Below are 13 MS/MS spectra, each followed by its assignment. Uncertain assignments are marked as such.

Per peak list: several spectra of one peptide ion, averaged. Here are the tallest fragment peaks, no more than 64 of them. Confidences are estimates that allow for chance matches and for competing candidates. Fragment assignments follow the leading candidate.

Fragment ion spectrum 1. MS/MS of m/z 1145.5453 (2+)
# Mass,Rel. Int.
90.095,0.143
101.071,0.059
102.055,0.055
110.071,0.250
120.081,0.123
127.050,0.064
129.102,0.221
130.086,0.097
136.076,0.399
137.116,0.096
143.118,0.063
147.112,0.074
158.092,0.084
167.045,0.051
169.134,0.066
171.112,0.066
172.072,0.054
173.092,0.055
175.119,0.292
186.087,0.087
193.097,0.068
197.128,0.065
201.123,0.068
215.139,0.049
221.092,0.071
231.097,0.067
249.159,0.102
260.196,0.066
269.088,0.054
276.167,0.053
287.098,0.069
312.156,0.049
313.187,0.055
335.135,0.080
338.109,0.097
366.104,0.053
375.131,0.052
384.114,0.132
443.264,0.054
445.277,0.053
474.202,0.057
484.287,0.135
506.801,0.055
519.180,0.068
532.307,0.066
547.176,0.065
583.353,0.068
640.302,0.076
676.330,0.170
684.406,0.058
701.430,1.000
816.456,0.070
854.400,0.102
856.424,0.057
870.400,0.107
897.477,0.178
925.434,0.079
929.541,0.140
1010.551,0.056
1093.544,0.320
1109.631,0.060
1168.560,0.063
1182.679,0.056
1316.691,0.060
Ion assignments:
* 147.112 = y1 +K
* 260.196 = y2 +L
* 445.277 = y5 +GGA
* 532.307 = y6 +S
* 640.302 = b6
* 854.400 = b8 +VD
* 925.434 = b9 +A
* 129.102 = y1-H2O
* 130.086 = y1-NH3
* 102.055 = E immonium
* 120.081 = F immonium
Top hit: RPPSSDVDAIEAEN(+0.98)FESGGALK (fairly high)
Elemental formula: C97H152N26O38 | Taxon: Escherichia coli

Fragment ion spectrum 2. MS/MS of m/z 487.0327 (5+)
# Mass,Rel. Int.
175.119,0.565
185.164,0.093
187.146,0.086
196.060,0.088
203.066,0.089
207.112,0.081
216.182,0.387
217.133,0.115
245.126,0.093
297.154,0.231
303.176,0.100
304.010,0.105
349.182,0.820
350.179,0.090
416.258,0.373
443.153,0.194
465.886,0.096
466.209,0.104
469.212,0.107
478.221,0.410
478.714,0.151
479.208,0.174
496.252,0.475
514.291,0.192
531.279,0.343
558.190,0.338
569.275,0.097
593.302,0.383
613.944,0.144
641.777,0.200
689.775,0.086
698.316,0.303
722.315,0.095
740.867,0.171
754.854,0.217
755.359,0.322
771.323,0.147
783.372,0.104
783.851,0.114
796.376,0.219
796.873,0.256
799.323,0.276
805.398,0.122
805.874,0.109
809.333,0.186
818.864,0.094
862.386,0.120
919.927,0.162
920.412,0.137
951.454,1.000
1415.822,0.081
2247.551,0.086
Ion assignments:
* 175.119 = y1 +R
* 349.182 = y3 +SS
* 496.252 = y4 +F
* 593.302 = y5 +P
* 297.154 = y5++
* 203.066 = b2 +SD
* 641.777 = b11++
* 698.316 = b12++ +L
* 465.886 = b12+++
* 754.854 = b13++ +L
* 805.398 = b14++ +T
* 862.386 = b15++ +N
* 919.927 = b16++ +D
* 245.126 = y2-NH3
* 796.376 = b14-H2O++
* 796.873 = b14-NH3++
* 350.179 = y3 isotope
* 755.359 = b13++ isotope
Top hit: SDASRDNNHRELLTNDPFSSR (high)
Elemental formula: C98H155N35O38 | Taxon: Escherichia coli

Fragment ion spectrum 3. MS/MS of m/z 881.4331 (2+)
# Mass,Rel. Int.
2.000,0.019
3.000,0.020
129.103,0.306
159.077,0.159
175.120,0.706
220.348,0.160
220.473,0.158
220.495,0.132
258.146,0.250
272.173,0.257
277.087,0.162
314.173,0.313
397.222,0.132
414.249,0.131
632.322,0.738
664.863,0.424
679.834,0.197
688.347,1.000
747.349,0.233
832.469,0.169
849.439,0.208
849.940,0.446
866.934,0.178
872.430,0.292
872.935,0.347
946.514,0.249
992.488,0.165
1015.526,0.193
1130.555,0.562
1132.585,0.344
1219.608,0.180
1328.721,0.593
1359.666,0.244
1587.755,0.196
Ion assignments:
* 175.120 = y1 +R
* 414.249 = y4 +PAA
* 632.322 = y6 +MS
* 747.349 = y7 +D
* 688.347 = y12++
* 159.077 = b2 +SA
* 258.146 = b3 +V
* 1015.526 = b9
* 1130.555 = b10 +D
* 1587.755 = b15
* 397.222 = y4-NH3
* 679.834 = y12-NH3++
* 872.430 = p-H2O++
* 872.935 = p-H2O++ isotope
Top hit: SAVEPFIRDDMSPAAR (fairly high)
Elemental formula: C75H120N22O25S | Taxon: Escherichia coli

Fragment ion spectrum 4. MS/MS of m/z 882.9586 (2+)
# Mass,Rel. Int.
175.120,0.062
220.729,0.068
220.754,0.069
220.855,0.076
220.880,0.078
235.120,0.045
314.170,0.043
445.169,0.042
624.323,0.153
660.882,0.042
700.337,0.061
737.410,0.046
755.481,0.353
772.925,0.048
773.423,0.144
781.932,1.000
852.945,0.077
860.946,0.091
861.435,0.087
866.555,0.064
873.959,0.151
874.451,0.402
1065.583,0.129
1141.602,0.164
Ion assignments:
* 175.120 = y1 +R
* 624.323 = y6
* 737.410 = y7 +L
* 1065.583 = y11
* 660.882 = y13++ +VR
* 781.932 = y15++ +QN
* 445.169 = b4
* 700.337 = b6 +VR
* 1141.602 = b11
* 772.925 = y15-H2O++
* 773.423 = y15-NH3++
* 873.959 = p-H2O++
* 874.451 = p-NH3++
* 235.120 = int(PH)
Top hit: SDQNVRGATVLPHGTGR (fairly high)
Elemental formula: C72H121N27O25 | Taxon: Escherichia coli

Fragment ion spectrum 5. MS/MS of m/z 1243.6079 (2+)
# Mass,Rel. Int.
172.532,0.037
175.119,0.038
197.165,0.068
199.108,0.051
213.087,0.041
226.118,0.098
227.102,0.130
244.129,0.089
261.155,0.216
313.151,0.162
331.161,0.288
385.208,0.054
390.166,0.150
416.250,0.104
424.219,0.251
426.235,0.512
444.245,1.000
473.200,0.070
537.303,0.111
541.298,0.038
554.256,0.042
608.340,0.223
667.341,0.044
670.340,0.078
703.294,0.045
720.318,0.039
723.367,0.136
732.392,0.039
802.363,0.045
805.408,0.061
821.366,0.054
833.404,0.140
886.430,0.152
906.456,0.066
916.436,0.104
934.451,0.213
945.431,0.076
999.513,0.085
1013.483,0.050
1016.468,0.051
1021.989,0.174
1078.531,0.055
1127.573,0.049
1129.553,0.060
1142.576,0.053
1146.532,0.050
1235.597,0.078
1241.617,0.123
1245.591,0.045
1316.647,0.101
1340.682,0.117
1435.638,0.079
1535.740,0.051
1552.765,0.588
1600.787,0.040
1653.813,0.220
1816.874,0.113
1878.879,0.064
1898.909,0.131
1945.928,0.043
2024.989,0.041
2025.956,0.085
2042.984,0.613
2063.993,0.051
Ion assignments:
* 261.155 = y2 +NK
* 424.219 = y3 +Y
* 537.303 = y4 +L
* 608.340 = y5 +A
* 723.367 = y6 +D
* 886.430 = y7 +Y
* 999.513 = y8 +L
* 1127.573 = y9 +Q
* 1241.617 = y10 +N
* 1340.682 = y11 +V
* 1552.765 = y13 +PD
* 1653.813 = y14 +T
* 1816.874 = y15 +Y
* 1945.928 = y16 +E
* 2042.984 = y17 +P
* 1021.989 = y17++
* 1078.531 = y18++ +L
* 1142.576 = y19++ +K
* 331.161 = b3 +SDK
* 444.245 = b4 +L
* 541.298 = b5 +P
* 670.340 = b6 +E
* 833.404 = b7 +Y
* 934.451 = b8 +T
* 1146.532 = b10 +PD
* 1245.591 = b11 +V
* 1600.787 = b14 +NQL
* 1878.879 = b16 +YD
* 244.129 = y2-NH3
* 1535.740 = y13-NH3
* 2025.956 = y17-NH3
* 313.151 = b3-H2O
* 426.235 = b4-H2O
* 916.436 = b8-H2O
* 416.250 = a4
* 805.408 = a7
* 906.456 = a8
* 199.108 = int(TP)
* 213.087 = int(PD)
* 227.102 = int(PE)
* 390.166 = int(PEY)
* 554.256 = int(PDVNQ)
* 667.341 = int(PDVNQL)
* 703.294 = int(PEYTPD)
Top hit: SDKLPEYTPDVNQLYDALYNK (high)
Elemental formula: C112H168N26O38 | Taxon: Escherichia coli

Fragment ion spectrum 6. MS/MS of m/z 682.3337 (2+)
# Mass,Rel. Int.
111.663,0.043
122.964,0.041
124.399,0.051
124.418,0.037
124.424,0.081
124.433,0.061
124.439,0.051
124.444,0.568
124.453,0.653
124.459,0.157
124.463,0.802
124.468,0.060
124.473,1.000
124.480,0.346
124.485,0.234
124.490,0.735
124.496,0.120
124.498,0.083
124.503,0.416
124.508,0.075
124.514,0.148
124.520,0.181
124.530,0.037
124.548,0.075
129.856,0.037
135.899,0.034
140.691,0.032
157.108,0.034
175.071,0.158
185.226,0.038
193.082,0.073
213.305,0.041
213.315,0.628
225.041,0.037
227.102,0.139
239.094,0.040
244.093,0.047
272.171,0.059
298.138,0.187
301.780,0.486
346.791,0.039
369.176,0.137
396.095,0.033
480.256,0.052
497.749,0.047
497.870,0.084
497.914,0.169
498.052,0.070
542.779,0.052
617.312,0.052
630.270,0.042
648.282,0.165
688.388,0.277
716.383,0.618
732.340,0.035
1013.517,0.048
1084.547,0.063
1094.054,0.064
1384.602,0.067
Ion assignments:
* 193.082 = y2 +SS
* 648.282 = y7
* 480.256 = b4
* 617.312 = b5 +H
* 716.383 = b6 +V
* 1013.517 = b9 +PEA
* 1084.547 = b10 +A
* 542.779 = b10++
* 175.071 = y2-H2O
* 630.270 = y7-H2O
* 688.388 = a6
Top hit: RPPEHVPEAASSS (fairly high)
Elemental formula: C57H90N18O21 | Taxon: Escherichia coli

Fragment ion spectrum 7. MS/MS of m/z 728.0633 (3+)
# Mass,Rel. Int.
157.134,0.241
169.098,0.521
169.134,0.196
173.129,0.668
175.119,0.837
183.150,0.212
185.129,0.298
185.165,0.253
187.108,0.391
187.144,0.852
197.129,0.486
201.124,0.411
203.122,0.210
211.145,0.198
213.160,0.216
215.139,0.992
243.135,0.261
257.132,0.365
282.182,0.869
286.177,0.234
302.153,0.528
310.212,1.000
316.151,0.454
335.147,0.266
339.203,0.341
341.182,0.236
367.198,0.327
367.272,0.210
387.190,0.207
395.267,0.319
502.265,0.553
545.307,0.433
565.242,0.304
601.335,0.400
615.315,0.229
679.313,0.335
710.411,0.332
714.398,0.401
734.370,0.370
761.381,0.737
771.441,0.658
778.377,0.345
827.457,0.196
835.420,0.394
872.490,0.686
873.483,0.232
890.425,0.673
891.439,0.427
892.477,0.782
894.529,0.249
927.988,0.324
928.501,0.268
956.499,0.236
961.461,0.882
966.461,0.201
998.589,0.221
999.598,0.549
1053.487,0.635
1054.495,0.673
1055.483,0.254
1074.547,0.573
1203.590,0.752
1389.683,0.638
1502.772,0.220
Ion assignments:
* 175.119 = y1 +R
* 502.265 = y4 +PTE
* 601.335 = y5 +V
* 771.441 = y7 +GI
* 872.490 = y8 +T
* 201.124 = b2 +SI
* 316.151 = b3 +D
* 387.190 = b4 +A
* 173.129 = a2
* 873.483 = y8 isotope
Top hit: SIDAPEPIFGLAVTGIVPTER (fairly high)
Elemental formula: C99H160N24O31 | Taxon: Escherichia coli

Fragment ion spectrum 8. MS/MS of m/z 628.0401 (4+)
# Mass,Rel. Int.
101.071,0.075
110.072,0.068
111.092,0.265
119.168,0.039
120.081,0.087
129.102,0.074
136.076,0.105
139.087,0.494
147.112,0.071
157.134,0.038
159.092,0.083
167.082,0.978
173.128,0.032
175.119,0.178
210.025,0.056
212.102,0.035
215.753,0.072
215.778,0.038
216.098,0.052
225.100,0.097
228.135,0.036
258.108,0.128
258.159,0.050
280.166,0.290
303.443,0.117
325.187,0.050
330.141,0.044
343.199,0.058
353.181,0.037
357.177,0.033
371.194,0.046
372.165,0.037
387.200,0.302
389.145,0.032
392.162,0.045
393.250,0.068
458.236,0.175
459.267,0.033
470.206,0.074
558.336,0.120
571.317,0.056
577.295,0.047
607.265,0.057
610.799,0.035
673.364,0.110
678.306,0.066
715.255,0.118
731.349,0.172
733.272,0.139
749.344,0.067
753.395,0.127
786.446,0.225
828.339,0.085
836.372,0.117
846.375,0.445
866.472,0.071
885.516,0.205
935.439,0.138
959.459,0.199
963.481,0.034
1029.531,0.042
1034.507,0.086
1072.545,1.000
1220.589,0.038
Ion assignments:
* 147.112 = y1 +K
* 470.206 = y3 +C(+57.02)Y
* 607.265 = y4 +H
* 678.306 = y5 +A
* 749.344 = y6 +A
* 836.372 = y7 +S
* 935.439 = y8 +V
* 1034.507 = y9 +V
* 1220.589 = y10 +W
* 610.799 = y10++
* 225.100 = b2 +SH
* 372.165 = b3 +F
* 733.272 = b7
* 129.102 = y1-H2O
* 715.255 = b7-H2O
* 828.339 = b8-H2O
* 101.071 = Q immonium
* 110.072 = H immonium
* 120.081 = F immonium
* 136.076 = Y immonium
* 159.092 = W immonium
Top hit: SHFC(+57.02)GGSLIN(+0.98)SQWVVSAAHC(+57.02)YK (high)
Elemental formula: C110H161N31O33S2

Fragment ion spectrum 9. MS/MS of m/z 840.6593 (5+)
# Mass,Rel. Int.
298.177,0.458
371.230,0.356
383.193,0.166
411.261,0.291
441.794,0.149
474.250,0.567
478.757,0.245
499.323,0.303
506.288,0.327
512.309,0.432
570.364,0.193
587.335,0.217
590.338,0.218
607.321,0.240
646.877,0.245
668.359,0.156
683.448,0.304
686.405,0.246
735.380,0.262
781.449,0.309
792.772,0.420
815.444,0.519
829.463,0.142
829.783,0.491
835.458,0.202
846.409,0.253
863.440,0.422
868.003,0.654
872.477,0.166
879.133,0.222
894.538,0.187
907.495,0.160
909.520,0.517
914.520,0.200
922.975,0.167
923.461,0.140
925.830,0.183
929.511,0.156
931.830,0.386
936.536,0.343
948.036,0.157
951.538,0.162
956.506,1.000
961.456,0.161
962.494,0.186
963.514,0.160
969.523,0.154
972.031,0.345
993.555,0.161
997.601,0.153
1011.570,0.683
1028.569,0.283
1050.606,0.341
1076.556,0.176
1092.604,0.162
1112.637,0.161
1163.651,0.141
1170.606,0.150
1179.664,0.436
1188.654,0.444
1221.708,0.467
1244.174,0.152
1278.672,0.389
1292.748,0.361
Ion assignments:
* 499.323 = y5
* 570.364 = y6 +A
* 683.448 = y7 +L
* 441.794 = y9++ +AK
* 997.601 = y10 +D
* 1112.637 = y11 +D
* 868.003 = y17++
* 936.536 = y18++ +H
* 298.177 = b3 +SPL
* 411.261 = b4 +L
* 512.309 = b5 +T
* 1050.606 = b10
* 1179.664 = b11 +E
* 590.338 = b11++
* 1292.748 = b12 +L
* 646.877 = b12++
* 1244.174 = y24-H2O++
* 668.359 = int(PEKAIE)
Top hit: SPLLTPEKAIELLGTMQGGYN(+0.98)IHPLIDALDDAKLAPIAAK (fairly high) / SPLLTPEKAIELLGTMQ(+0.98)GGYNIHPLIDALDDAKLAPIAAK (very low)
These differ only in where the modification sits.
Elemental formula: C190H312N46O58S | Taxon: Escherichia coli

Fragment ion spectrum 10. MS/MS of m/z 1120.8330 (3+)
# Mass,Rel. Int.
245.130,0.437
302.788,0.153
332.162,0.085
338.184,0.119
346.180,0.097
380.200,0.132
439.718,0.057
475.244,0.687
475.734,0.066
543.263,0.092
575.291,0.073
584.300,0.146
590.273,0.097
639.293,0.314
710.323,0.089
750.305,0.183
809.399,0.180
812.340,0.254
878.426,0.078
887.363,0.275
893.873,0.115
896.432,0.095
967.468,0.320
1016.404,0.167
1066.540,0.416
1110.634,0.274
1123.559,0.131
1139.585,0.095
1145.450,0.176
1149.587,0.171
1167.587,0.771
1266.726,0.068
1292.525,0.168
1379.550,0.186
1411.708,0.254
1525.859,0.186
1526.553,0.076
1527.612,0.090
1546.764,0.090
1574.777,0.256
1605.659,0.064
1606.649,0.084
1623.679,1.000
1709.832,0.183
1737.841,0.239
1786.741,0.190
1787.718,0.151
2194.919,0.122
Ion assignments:
* 338.184 = y2 +YR
* 475.244 = y3 +H
* 590.273 = y4 +D
* 750.305 = y5 +C(+57.02)
* 887.363 = y6 +H
* 1016.404 = y7 +E
* 1145.450 = y8 +E
* 1292.525 = y9 +F
* 1379.550 = y10 +S
* 1623.679 = y12 +PF
* 812.340 = y12++
* 1786.741 = y13 +Y
* 893.873 = y13++
* 639.293 = b5
* 710.323 = b6 +A
* 809.399 = b7 +V
* 896.432 = b8 +S
* 967.468 = b9 +A
* 1066.540 = b10 +V
* 1167.587 = b11 +T
* 584.300 = b11++
* 1411.708 = b13 +PF
* 1574.777 = b14 +Y
* 1737.841 = b15 +Y
* 1605.659 = y12-H2O
* 1606.649 = y12-NH3
* 878.426 = b8-H2O
* 439.718 = b8-H2O++
* 1149.587 = b11-H2O
* 575.291 = b11-H2O++
* 1139.585 = a11
* 1546.764 = a14
* 1709.832 = a15
* 245.130 = int(PF)
* 332.162 = int(PFS)
* 346.180 = int(TPF)
* 1787.718 = y13 isotope
Top hit: RYGFDAVSAVTPFYYPFSFEEHC(+57.02)DHYR (high)
Elemental formula: C157H206N38O44S | Taxon: Escherichia coli

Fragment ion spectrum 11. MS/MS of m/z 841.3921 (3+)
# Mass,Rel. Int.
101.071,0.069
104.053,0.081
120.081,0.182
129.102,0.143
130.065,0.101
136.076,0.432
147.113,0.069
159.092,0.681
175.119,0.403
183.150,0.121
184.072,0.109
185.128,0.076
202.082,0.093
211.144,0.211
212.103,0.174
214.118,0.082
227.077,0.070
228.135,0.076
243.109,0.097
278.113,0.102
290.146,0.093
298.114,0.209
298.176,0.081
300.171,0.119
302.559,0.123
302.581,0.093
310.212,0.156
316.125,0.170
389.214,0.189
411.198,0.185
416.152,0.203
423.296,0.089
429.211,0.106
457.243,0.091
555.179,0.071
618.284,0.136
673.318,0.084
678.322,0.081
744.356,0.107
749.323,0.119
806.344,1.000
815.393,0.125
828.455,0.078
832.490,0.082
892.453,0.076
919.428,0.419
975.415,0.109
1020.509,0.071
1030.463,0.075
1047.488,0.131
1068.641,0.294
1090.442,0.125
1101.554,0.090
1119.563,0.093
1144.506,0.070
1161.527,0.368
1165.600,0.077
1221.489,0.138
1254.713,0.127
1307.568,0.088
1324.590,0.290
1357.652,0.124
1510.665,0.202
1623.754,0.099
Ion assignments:
* 175.119 = y1 +R
* 290.146 = y2 +D
* 389.214 = y3 +V
* 618.284 = y5 +ND
* 749.323 = y6 +M
* 806.344 = y7 +G
* 919.428 = y8 +L
* 1047.488 = y9 +Q
* 1161.527 = y10 +N
* 1324.590 = y11 +Y
* 1510.665 = y12 +W
* 1623.754 = y13 +L
* 1030.463 = y9-NH3
* 1144.506 = y10-NH3
* 1307.568 = y11-NH3
* 183.150 = int(PL-CO)
* 211.144 = int(PL)
* 243.109 = int(NQ)
* 278.113 = int(YN)
* 298.176 = int(SPL)
* 300.171 = int(LW)
* 310.212 = int(PLV)
* 423.296 = int(PLVL)
* 101.071 = Q immonium
* 104.053 = M immonium
* 136.076 = Y immonium
* 159.092 = W immonium
Top hit: (+42.01)-SNN(+0.98)GSSPLVLWYNQLGMNDVDR (medium) / (+42.01)-SN(+0.98)NGSSPLVLWYNQLGMNDVDR (very low)
These differ only in where the modification sits.
Taxon: Escherichia coli

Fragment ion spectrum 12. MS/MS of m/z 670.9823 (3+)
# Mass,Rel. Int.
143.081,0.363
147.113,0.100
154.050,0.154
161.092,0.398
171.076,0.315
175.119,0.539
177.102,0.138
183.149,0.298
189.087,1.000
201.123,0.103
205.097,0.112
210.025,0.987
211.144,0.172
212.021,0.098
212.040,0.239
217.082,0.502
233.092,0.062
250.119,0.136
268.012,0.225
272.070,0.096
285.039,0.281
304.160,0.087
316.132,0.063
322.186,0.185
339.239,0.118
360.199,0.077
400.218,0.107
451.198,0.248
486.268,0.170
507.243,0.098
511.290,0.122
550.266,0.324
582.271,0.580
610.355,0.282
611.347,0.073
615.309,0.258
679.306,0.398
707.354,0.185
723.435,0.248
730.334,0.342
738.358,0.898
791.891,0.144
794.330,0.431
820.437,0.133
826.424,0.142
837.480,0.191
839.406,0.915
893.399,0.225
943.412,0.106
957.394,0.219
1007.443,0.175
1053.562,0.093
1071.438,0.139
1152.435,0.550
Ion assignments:
* 175.119 = y1 +R
* 304.160 = y2 +E
* 451.198 = y3 +M(+15.99)
* 550.266 = y4 +V
* 679.306 = y5 +E
* 794.330 = y6 +D
* 957.394 = y7 +Y
* 217.082 = b2 +SE
* 826.424 = b8
* 486.268 = y4-CH4SO
* 615.309 = y5-CH4SO
* 730.334 = y6-CH4SO
* 893.399 = y7-CH4SO
* 189.087 = a2
* 339.239 = int(PIK)
* 400.218 = int(KGDV)
* 511.290 = int(PIKGD)
* 610.355 = int(PIKGDV)
Top hit: SEPIKGDVLN(+0.98)YDEVM(+15.99)ER (high)
Elemental formula: C85H135N21O33S | Taxon: Escherichia coli

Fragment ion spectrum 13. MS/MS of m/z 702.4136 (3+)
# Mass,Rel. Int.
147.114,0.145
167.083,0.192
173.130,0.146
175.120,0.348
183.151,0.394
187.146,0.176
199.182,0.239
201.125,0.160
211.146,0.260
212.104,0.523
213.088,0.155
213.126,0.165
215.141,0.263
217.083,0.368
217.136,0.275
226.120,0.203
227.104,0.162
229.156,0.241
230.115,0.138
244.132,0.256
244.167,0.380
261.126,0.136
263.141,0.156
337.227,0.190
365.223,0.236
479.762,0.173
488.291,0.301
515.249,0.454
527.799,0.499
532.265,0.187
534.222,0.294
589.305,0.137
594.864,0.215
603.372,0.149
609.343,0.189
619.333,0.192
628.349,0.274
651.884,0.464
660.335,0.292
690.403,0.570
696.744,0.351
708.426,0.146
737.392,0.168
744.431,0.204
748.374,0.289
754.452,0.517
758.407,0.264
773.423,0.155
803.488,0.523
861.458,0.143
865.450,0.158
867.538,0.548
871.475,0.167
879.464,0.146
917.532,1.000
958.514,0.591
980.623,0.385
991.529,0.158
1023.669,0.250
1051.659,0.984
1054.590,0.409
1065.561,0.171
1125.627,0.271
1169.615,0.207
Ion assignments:
* 175.120 = y1 +R
* 603.372 = y5
* 690.403 = y6 +S
* 803.488 = y7 +L
* 917.532 = y8 +N
* 1054.590 = y9 +H
* 527.799 = y9++
* 1125.627 = y10 +A
* 754.452 = b6
* 867.538 = b7 +L
* 980.623 = b8 +L
* 1051.659 = b9 +A
* 594.864 = b10++ +H
* 651.884 = b11++ +N
* 708.426 = b12++ +L
* 1023.669 = a9
* 696.744 = p-NH3+++
* 173.130 = int(LS-CO)
* 201.125 = int(LS)
Top hit: RLILEELLAHNLSMLALR (high)
Elemental formula: C94H165N27O25S | Taxon: Escherichia coli

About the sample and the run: The sample comes from Escherichia coli. Ions fragmented via HCD.